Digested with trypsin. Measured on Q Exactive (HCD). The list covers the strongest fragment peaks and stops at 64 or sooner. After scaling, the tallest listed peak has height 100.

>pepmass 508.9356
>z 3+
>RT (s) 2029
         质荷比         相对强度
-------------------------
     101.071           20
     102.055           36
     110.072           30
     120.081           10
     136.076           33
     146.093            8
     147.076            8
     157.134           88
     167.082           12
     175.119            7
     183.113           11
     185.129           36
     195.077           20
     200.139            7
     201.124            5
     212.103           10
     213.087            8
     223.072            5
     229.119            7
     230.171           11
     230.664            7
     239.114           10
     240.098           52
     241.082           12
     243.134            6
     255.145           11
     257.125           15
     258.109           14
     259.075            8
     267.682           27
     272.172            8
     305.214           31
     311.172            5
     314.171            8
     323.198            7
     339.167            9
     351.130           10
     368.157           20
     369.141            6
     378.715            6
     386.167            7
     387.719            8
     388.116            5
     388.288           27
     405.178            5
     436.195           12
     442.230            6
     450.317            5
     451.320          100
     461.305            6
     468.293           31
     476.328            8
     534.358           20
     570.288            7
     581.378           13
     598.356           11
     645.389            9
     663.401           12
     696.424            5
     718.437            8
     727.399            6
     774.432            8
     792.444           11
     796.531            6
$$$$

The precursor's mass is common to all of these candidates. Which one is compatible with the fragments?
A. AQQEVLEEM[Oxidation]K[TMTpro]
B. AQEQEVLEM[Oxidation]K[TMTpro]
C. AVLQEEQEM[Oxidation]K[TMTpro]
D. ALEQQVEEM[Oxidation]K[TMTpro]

It's D: ALEQQVEEM[Oxidation]K[TMTpro]. The matched b and y ions number 3 for A, 3 for B, 3 for C and 7 for D.

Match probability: 0.99
Peaks accounted for: y1 = 451.320, a2 = 157.134, imm(E) = 102.055, b2 = 185.129, whole tag = 305.214, internal EQQ-H2O = 368.157, y2-CH4SO = 534.358, imm(Q) = 101.071, y3-CH4SO = 663.401, y2 = 598.356, y4-CH4SO = 792.444, b3 = 314.171, b5 = 570.288, internal EQQ = 386.167, b4 = 442.230, y3 = 727.399